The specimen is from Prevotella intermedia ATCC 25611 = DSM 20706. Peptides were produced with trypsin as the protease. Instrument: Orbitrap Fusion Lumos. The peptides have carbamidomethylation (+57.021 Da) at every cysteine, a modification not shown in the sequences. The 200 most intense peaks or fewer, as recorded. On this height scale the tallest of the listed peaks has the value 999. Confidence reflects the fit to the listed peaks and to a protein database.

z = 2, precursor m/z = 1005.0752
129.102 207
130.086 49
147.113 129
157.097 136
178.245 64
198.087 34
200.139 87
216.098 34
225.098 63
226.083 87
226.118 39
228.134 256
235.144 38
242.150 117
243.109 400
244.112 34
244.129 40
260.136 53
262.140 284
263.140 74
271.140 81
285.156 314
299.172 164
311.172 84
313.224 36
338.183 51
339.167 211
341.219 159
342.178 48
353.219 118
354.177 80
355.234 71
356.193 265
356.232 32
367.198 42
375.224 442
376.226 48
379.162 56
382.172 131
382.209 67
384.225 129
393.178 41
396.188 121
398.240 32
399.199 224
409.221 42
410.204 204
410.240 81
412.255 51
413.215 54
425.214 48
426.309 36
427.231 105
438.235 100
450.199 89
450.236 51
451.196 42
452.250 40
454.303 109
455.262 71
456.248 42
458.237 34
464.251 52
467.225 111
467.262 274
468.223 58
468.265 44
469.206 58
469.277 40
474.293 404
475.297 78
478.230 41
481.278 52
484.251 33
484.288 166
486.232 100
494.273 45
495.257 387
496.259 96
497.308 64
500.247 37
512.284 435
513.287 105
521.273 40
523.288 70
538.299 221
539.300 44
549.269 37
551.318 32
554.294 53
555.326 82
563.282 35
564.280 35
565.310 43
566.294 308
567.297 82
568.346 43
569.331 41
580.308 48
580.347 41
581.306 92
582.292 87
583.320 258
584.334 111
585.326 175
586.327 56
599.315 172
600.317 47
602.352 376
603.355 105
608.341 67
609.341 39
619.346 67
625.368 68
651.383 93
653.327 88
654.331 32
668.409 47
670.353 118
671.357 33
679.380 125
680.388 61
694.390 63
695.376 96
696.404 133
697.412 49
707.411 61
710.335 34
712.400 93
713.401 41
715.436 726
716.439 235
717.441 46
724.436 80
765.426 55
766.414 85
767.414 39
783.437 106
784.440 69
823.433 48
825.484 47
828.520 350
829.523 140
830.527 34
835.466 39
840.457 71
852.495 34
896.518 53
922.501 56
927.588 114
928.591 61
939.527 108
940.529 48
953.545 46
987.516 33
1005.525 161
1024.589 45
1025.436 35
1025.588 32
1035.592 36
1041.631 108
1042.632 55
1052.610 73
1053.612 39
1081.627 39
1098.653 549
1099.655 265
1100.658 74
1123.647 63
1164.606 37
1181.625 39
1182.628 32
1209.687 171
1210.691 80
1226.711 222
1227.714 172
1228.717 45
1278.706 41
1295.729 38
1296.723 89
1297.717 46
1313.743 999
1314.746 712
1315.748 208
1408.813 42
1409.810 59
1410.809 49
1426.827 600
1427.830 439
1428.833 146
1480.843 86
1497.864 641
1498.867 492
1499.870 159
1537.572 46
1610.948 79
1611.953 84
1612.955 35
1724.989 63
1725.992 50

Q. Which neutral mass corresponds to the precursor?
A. The neutral mass is 2008.136 Da, from (m/z − 1.00728) × 2.

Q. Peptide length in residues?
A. Length: 19 residues.

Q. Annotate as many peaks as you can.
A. y1 = 147.113, y2 = 262.140, y3 = 375.224, y4 = 474.293, y5 = 602.352, y6 = 715.436, y7 = 828.520, y8 = 927.588, y9 = 1041.631, y10 = 1098.653, y11 = 1226.711, y12 = 1313.743, y13 = 1426.827, y14 = 1497.864, y15 = 1610.948, y16 = 1724.989, b2 = 157.097, b3 = 285.156, b4 = 399.199, b5 = 512.284, b6 = 583.320, b7 = 696.404, b8 = 783.437, b12 = 1181.625, y1-NH3 = 130.086, y2-H2O = 244.129, y5-NH3 = 585.326, y10-NH3 = 1081.627, y11-NH3 = 1209.687, y12-H2O = 1295.729, y12-NH3 = 1296.723, y13-H2O = 1408.813, y13-NH3 = 1409.810, y14-NH3 = 1480.843, b4-NH3 = 382.172, b5-H2O = 494.273, b5-NH3 = 495.257, b6-H2O = 565.310, b6-NH3 = 566.294, b7-NH3 = 679.380, b8-H2O = 765.426, b8-NH3 = 766.414, b12-NH3 = 1164.606, a2 = 129.102, a5 = 484.288, a6 = 555.326, a7 = 668.409, int SQ-H2O = 198.087, int VQ-CO = 200.139, int SQ = 216.098, int VQ = 228.134, int LQ = 242.150, int QN = 243.109, int GNV = 271.140, int NLA = 299.172, int LQV = 341.219, int VQN = 342.178, int ILQ = 355.234, int QNL = 356.193, int GNVI = 384.225, int NLAL = 412.255, int QNLA = 427.231, int VILQ = 454.303, int VQNL = 455.262, int QVLD = 456.248, int QN M+1 = 244.112, y3 M+1 = 376.226, y4 M+1 = 475.297, b5-NH3 M+1 = 496.259, b5 M+1 = 513.287, b6-NH3 M+1 = 567.297, y5-NH3 M+1 = 586.327, y5 M+1 = 603.355, b7-NH3 M+1 = 680.388, b7 M+1 = 697.412, y6 M+1 = 716.439, y6 M+2 = 717.441, b8-NH3 M+1 = 767.414, b8 M+1 = 784.440, y7 M+1 = 829.523, y7 M+2 = 830.527, y8 M+1 = 928.591, y9 M+1 = 1042.632, y10 M+1 = 1099.655, y10 M+2 = 1100.658, b12 M+1 = 1182.628, y11-NH3 M+1 = 1210.691, y11 M+1 = 1227.714, y11 M+2 = 1228.717, y12-NH3 M+1 = 1297.717, y12 M+1 = 1314.746, y12 M+2 = 1315.748, y13-NH3 M+1 = 1410.809, y13 M+1 = 1427.830, y13 M+2 = 1428.833, y14 M+1 = 1498.867, y14 M+2 = 1499.870, y15 M+1 = 1611.953, y15 M+2 = 1612.955, y16 M+1 = 1725.992

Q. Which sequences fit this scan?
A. GVQNLALSQGNVILQVLDK, very strong

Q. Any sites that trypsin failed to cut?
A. None present.

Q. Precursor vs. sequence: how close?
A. m/z (calc) = 1005.0731; error = +2.1 ppm.

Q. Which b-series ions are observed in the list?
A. b2, b3, b4, b5, b6, b7, b8 and b12.